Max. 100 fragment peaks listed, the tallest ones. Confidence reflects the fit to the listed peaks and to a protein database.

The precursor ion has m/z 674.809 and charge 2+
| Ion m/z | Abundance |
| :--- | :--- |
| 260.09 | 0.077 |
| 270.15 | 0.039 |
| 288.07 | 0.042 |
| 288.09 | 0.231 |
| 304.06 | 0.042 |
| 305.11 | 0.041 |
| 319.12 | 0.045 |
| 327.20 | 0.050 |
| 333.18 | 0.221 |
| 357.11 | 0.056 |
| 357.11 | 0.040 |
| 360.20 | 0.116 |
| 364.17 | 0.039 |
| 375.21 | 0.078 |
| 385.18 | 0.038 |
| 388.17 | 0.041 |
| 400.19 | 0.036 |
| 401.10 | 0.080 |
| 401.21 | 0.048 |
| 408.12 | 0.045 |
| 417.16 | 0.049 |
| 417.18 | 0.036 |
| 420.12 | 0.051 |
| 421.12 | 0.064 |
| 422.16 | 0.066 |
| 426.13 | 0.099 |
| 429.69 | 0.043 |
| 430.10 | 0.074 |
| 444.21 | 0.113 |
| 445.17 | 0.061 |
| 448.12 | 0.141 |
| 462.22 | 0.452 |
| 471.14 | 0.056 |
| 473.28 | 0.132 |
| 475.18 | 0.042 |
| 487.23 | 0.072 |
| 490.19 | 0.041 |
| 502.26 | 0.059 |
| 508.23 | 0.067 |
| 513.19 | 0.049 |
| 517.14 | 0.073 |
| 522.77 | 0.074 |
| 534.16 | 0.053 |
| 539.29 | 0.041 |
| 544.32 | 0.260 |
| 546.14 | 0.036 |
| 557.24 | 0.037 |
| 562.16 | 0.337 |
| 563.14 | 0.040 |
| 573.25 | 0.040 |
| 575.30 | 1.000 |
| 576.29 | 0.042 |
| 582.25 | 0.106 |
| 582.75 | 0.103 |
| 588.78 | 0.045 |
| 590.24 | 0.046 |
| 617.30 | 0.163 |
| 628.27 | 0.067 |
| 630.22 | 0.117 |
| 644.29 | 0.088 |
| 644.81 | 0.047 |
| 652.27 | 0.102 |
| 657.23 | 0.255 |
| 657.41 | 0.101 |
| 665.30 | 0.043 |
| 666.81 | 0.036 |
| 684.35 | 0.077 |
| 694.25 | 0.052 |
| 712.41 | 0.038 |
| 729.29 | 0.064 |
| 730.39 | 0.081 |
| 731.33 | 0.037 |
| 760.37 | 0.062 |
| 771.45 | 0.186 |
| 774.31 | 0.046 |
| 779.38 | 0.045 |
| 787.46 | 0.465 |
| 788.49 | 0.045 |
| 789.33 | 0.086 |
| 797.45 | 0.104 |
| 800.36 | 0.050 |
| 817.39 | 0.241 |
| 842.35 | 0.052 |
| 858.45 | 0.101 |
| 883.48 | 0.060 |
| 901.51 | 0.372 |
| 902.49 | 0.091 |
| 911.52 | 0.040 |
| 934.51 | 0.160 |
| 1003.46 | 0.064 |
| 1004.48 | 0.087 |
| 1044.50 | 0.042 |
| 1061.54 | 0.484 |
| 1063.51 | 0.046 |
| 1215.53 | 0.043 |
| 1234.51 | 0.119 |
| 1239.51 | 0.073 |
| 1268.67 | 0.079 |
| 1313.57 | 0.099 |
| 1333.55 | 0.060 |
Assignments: 333.18 = y3, 462.22 = y4, 575.30 = y5, 787.46 = y7, 901.51 = y8, 1061.54 = y9, 588.78 = y10^2+, 288.09 = b2, 448.12 = b3, 562.16 = b4, 774.31 = b6, 444.21 = y4-H2O, 883.48 = y8-H2O, 1044.50 = y9-NH3, 430.10 = b3-H2O, 657.23 = b5-H2O, 260.09 = a2, 420.12 = a3, 534.16 = a4, 327.20 = internal NLV, 388.17 = internal C(+57.02)NL, 487.23 = internal C(+57.02)NLV
Potential peptides:
- (+57.02)-DDC(+57.02)NLVIEGEK, 0.65
- D(+57.02)DC(+57.02)NLVIEGEK, 0.05
The peaks do not settle the modification site.
Neutral mass: 1347.603 Da

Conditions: Proteins were cut into peptides with trypsin. Run on timsTOF Pro.